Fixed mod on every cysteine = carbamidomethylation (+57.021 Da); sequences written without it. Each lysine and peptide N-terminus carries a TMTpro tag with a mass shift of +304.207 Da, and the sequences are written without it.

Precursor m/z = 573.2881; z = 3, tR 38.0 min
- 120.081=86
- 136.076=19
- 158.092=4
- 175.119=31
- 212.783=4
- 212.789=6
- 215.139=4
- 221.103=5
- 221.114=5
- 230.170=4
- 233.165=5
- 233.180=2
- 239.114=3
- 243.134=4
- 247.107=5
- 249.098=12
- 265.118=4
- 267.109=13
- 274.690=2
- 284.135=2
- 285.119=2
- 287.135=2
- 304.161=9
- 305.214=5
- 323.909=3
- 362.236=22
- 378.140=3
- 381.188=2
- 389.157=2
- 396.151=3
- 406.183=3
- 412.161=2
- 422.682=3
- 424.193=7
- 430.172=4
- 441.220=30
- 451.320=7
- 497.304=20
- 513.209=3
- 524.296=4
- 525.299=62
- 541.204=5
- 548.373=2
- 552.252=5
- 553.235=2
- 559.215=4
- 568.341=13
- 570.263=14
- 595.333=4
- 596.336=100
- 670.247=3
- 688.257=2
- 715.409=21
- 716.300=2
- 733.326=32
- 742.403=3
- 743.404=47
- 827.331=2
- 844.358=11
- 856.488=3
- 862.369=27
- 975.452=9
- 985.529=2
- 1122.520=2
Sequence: GYAFIEYEHER (firm)
Modifications: only the fixed ones
Precursor mass error: -0.4 ppm
Share of listed intensity explained: 88%
Bond coverage: 10 of 10
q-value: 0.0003
Precursor neutral mass: 1716.842 Da
Order not shown by the fragments: none
Peak identities:
- 120.081=86 [imm. F]
- 136.076=19 [imm. Y]
- 158.092=4 [y1-NH3]
- 175.119=31 [y1]
- 212.783=4 [none]
- 212.789=6 [none]
- 215.139=4 [int(IE-CO)]
- 221.103=5 [none]
- 221.114=5 [y3^2]
- 230.170=4 [none]
- 233.165=5 [none]
- 233.180=2 [none]
- 239.114=3 [int(EH-CO)]
- 243.134=4 [int(IE)]
- 247.107=5 [none]
- 249.098=12 [int(EH-H2O)]
- 265.118=4 [none]
- 267.109=13 [int(EH)]
- 274.690=2 [none]
- 284.135=2 [none]
- 285.119=2 [none]
- 287.135=2 [y2-NH3]
- 304.161=9 [y2]
- 305.214=5 [cleaved tag]
- 323.909=3 [none]
- 362.236=22 [b1]
- 378.140=3 [int(EHE-H2O)]
- 381.188=2 [none]
- 389.157=2 [none]
- 396.151=3 [int(EHE)]
- 406.183=3 [none]
- 412.161=2 [int(YEH-H2O)]
- 422.682=3 [y6-H2O^2]
- 424.193=7 [y3-NH3]
- 430.172=4 [int(YEH)]
- 441.220=30 [y3]
- 451.320=7 [none]
- 497.304=20 [a2]
- 513.209=3 [none]
- 524.296=4 [none]
- 525.299=62 [b2]
- 541.204=5 [none]
- 548.373=2 [none]
- 552.252=5 [y4-H2O]
- 553.235=2 [y4-NH3]
- 559.215=4 [int(EYEH)]
- 568.341=13 [a3]
- 570.263=14 [y4]
- 595.333=4 [none]
- 596.336=100 [b3]
- 670.247=3 [none]
- 688.257=2 [none]
- 715.409=21 [a4]
- 716.300=2 [y5-NH3]
- 733.326=32 [y5]
- 742.403=3 [none]
- 743.404=47 [b4]
- 827.331=2 [none]
- 844.358=11 [y6-H2O]
- 856.488=3 [b5]
- 862.369=27 [y6]
- 975.452=9 [y7]
- 985.529=2 [b6]
- 1122.520=2 [y8]

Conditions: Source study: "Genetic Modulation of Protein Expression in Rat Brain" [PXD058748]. Organism(s): Rattus norvegicus. Sample conditions: material: whole brain. For digestion, trypsin was used. The fragmentation method was HCD, and the measurements were made on Orbitrap Fusion.